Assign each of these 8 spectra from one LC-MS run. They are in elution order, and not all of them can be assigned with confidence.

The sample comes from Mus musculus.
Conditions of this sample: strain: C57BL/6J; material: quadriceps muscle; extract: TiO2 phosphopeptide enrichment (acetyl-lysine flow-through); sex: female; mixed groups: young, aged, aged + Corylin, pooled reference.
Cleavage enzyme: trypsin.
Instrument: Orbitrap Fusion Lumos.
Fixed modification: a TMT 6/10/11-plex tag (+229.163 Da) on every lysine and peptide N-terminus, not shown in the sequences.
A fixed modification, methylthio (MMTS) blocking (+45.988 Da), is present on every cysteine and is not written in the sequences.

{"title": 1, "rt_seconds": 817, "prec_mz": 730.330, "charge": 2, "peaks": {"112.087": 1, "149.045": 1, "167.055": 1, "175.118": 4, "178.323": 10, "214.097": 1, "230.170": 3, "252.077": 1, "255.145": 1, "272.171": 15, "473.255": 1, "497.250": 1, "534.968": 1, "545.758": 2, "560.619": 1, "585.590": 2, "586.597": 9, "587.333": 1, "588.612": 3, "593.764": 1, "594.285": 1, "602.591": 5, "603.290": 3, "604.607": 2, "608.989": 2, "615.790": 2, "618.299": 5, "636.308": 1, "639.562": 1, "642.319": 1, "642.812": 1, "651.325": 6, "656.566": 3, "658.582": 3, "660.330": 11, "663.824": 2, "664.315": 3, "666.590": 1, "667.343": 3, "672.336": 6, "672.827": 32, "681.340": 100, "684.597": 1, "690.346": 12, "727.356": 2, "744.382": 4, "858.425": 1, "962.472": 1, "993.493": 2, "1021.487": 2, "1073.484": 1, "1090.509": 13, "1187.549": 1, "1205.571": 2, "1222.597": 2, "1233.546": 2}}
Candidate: NERDNYS[+79.9663]PR 99%
Molecular formula: C54[13C]4H92N18[15N]O23P; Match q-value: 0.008; Protein's organism: Mus musculus; Precursor neutral mass: 1458.645 Da
Annotated peaks: 681.34 (precursor-98^2+), 272.17 (y2), 1090.51 (b7-98), 618.30 (y5-98), 744.38 (b4), 175.12 (y1), 230.17 (intact tag), 727.36 (b4-17), 545.76 (b7-98^2+), 1021.49 (b6), 993.49 (a6), 473.26 (b2), 255.15 (y2-17), 594.29 (b8-98^2+), 112.09 (imm. R-17), 858.43 (b5)

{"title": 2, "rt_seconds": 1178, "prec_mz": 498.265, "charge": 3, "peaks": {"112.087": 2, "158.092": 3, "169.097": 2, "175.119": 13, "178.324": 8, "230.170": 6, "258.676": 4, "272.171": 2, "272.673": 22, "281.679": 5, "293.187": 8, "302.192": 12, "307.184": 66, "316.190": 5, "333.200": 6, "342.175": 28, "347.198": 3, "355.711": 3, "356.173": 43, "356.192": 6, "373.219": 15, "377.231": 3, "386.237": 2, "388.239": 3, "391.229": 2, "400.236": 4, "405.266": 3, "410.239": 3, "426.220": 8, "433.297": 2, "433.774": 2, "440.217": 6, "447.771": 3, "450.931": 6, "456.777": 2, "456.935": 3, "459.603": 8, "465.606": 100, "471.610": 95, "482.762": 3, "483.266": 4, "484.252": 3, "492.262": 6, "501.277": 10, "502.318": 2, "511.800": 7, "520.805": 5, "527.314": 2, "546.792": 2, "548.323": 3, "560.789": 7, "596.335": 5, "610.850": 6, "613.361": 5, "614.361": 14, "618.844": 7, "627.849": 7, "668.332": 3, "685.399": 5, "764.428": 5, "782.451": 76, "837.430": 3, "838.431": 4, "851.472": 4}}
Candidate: TGRS[+79.9663]PALQPTR 99%
Molecular formula: C57[13C]4H107N19[15N]O21P; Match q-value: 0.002; Protein's organism: Mus musculus; Precursor neutral mass: 1491.773 Da
Annotated peaks: 465.61 (precursor-98^3+), 782.45 (y7), 307.18 (b4-98^2+), 356.17 (b4^2+), 272.67 (b3^2+), 373.22 (y3), 614.36 (y5), 175.12 (y1), 501.28 (y4), 511.80 (b8-98^2+), 560.79 (b8^2+), 440.22 (b6^2+), 230.17 (intact tag), 356.19 (y3-17), 610.85 (b10-98^2+), 492.26 (precursor-18^3+), 613.36 (b4-98), 685.40 (y6), 851.47 (y8-98), 483.27 (y4-18), 388.24 (b2), 355.71 (b5-98^2+), 447.77 (b7-98^2+), 158.09 (y1-17), 484.25 (y4-17), 410.24 (internal PALQ), 391.23 (b6-98^2+), 527.31 (b3-17), 112.09 (imm. R-17), 169.10 (internal PA)

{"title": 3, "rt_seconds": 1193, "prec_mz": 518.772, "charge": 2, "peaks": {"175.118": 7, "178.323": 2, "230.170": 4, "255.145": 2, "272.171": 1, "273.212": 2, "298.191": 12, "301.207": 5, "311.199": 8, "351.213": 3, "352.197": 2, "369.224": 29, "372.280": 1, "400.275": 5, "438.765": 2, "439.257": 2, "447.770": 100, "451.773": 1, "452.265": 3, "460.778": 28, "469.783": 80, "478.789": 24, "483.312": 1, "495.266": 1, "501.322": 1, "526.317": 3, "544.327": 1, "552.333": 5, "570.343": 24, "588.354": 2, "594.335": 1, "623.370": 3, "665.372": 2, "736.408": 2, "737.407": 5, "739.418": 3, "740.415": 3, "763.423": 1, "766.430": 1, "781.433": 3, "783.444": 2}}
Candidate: AVTS[+79.9663]PPR 98%
Molecular formula: C39[13C]4H75N11[15N]O15P; Protein's organism: Mus musculus; Precursor neutral mass: 1035.529 Da
Annotated peaks: 469.78 (precursor-98^2+), 369.22 (y3), 570.34 (b4-98), 175.12 (y1), 301.21 (b1), 400.28 (b2), 230.17 (intact tag), 351.21 (y3-18), 255.15 (y2-17), 352.20 (y3-17), 273.21 (a1), 272.17 (y2), 501.32 (b3), 372.28 (a2), 483.31 (b3-18)

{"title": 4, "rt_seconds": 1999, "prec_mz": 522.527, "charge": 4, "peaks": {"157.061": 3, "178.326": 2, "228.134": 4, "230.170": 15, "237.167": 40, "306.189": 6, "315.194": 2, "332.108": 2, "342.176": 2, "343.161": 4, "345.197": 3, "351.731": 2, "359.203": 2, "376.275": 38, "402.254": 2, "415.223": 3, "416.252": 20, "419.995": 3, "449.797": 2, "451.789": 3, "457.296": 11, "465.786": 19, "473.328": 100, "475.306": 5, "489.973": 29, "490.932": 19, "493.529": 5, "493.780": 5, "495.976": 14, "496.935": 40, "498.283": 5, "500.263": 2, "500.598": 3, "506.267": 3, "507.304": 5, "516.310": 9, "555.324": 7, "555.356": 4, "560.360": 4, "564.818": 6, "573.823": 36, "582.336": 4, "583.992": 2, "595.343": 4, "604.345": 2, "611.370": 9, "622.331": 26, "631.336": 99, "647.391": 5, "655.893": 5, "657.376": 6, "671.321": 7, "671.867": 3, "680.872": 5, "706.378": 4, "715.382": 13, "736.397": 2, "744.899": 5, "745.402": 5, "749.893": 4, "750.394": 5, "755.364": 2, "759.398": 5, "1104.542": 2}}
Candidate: DKEVT[+79.9663]DDVSSPK 65% / DKEVTDDVS[+79.9663]SPK 35%
Protein's organism: Mus musculus; Precursor neutral mass: 2086.079 Da
Annotated peaks for the first candidate: 473.33 (y2), 237.17 (y2^2+), 376.28 (y1), 622.33 (b7-98^2+), 416.25 (b3^2+), 465.79 (b4^2+), 230.17 (intact tag), 715.38 (b9-98^2+), 671.32 (b7^2+), 564.82 (b6-98^2+), 647.39 (y4), 507.30 (b5-98^2+), 560.36 (y3), 671.87 (b8-98^2+), 345.20 (b1), 755.36 (b9-18^2+), 315.19 (y4-18^2+), 351.73 (b2^2+)

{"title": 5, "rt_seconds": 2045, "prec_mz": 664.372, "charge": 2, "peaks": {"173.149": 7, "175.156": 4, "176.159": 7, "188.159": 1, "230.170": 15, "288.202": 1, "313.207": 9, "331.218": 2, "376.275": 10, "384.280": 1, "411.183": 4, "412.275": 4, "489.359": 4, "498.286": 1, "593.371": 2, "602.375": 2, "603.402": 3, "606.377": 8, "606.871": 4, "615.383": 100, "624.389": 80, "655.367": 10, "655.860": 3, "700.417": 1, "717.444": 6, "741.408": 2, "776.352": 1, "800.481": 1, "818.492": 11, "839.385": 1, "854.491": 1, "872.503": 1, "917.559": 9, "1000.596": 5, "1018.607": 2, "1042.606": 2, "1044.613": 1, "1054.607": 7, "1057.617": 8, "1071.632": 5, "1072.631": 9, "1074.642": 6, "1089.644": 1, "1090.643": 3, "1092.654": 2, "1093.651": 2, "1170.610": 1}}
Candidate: T[+79.9663]VTNNLK 99%
Molecular formula: C49[13C]8H101N12[15N]2O19P; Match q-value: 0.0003; Protein's organism: Mus musculus; Precursor neutral mass: 1326.729 Da
Annotated peaks: 615.38 (precursor-98^2+), 230.17 (intact tag), 818.49 (y5), 376.28 (y1), 655.37 (precursor-18^2+), 917.56 (y6), 717.44 (y4), 411.18 (b1), 412.28 (b2-98), 489.36 (y2), 603.40 (y3), 655.86 (precursor-17^2+), 741.41 (b5-98), 854.49 (b6-98), 800.48 (y5-18), 700.42 (y4-17), 839.39 (b5)

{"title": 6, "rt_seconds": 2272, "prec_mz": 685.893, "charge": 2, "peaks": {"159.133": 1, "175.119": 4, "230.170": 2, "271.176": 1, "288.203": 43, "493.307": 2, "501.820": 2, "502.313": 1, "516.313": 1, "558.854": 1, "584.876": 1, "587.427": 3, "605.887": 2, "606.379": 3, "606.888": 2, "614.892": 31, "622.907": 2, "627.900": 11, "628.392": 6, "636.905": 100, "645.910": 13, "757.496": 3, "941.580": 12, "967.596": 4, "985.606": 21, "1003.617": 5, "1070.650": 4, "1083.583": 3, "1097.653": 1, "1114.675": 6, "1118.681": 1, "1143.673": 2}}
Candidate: KTS[+79.9663]LDLR 70% / KT[+79.9663]SLDLR 25%
Protein's organism: Mus musculus; Precursor neutral mass: 1369.771 Da
Annotated peaks for the first candidate: 636.91 (precursor-98^2+), 288.20 (y2), 985.61 (b5-98), 175.12 (y1), 587.43 (b1), 757.50 (b3-98), 1083.58 (b5), 230.17 (intact tag), 493.31 (b5-98^2+), 516.31 (y4), 271.18 (y2-17)

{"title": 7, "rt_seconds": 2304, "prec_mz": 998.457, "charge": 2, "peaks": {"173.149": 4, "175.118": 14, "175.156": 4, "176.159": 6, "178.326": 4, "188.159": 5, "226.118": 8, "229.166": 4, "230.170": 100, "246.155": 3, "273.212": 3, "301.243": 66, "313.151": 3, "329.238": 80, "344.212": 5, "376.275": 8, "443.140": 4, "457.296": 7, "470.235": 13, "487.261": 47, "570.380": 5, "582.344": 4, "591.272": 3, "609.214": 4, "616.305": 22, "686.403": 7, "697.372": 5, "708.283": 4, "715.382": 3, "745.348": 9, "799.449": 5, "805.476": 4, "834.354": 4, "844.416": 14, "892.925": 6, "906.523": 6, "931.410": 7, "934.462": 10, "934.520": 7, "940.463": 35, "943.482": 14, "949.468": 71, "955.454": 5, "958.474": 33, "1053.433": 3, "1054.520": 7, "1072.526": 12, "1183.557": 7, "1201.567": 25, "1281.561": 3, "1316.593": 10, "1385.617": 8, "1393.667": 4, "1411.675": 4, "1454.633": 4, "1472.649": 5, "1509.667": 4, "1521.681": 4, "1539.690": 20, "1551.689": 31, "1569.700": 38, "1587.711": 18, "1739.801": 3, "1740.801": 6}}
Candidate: VPSS[+79.9663]DEEVVEEPQSR 85% / VPS[+79.9663]SDEEVVEEPQSR 10%
Molecular formula: C77[13C]4H132N20[15N]O35P; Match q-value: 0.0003; Protein's organism: Mus musculus; Precursor neutral mass: 1994.899 Da
Annotated peaks for the first candidate: 230.17 (intact tag), 329.24 (b1), 949.47 (precursor-98^2+), 301.24 (a1), 487.26 (y4), 1569.70 (y14-98), 1201.57 (y10), 616.31 (y5), 943.48 (y8), 844.42 (y7), 175.12 (y1), 470.24 (y4-17), 1072.53 (y9), 1316.59 (y11), 745.35 (y6), 226.12 (internal PQ), 1385.62 (y12-98), 1054.52 (b8-98), 1183.56 (y10-18), 955.45 (b7-98), 697.37 (b5-98), 1472.65 (y13-98), 582.34 (b4-98), 1509.67 (b11), 1411.68 (b11-98), 1053.43 (b7), 313.15 (internal PQS)

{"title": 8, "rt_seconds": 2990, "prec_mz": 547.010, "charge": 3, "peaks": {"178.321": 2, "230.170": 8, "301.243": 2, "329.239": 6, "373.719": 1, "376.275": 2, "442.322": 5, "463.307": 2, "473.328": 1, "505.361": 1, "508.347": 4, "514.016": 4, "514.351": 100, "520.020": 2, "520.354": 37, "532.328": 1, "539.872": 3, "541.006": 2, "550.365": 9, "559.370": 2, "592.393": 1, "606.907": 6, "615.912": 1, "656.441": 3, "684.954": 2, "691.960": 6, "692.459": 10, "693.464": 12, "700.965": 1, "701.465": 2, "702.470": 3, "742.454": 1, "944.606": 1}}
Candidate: VLPLKS[+79.9663]SK 98%
Molecular formula: C64[13C]12H135N13[15N]3O20P; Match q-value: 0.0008; Protein's organism: Mus musculus; Precursor neutral mass: 1638.008 Da
Annotated peaks: 514.35 (precursor-98^3+), 550.37 (y6-98^2+), 230.17 (intact tag), 606.91 (y7-98^2+), 329.24 (b1), 442.32 (b2), 539.87 (b6-98^2+), 463.31 (y2), 376.28 (y1), 301.24 (a1), 541.01 (precursor-18^3+), 532.33 (y3-98), 505.36 (b5^2+)